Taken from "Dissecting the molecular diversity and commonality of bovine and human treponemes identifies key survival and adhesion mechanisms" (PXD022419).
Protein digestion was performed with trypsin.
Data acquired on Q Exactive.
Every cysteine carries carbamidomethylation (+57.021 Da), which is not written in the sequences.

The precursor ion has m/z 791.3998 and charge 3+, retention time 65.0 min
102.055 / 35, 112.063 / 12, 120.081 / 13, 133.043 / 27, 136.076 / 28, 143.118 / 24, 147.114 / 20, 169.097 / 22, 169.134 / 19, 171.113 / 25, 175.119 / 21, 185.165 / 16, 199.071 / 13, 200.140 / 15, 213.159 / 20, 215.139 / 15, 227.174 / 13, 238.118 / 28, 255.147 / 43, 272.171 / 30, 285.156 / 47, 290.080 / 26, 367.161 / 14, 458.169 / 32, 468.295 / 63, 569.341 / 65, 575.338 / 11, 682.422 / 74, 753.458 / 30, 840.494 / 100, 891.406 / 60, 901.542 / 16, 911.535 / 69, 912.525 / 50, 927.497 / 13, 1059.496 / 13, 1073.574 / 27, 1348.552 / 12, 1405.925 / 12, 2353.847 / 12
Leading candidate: LVGDVDYEPACEIASAITPVPR
Confidence: 99%
Elemental formula: C104H166N26O35S | Precursor error: +1.9 ppm | Observed mass: 2371.178 Da | Order not fixed by the main ion series: L1-V2, G3-E8, P9-A10, C11-E12, P19-V20
Interpreted peaks: 840.494 y8; 682.422 y6; 911.535 y9; 569.341 y5; 468.295 y4; 891.406 b8; 255.147 y2-17; 102.055 immonium E; 458.169 int(EPAC); 272.171 y2; 753.458 y7; 136.076 immonium Y; 133.043 immonium C(cam); 290.080 int(CE); 169.097 int(PA); 175.119 y1; 213.159 b2; 185.165 a2; 215.139 int(IT); 1059.496 b10; 1348.552 b12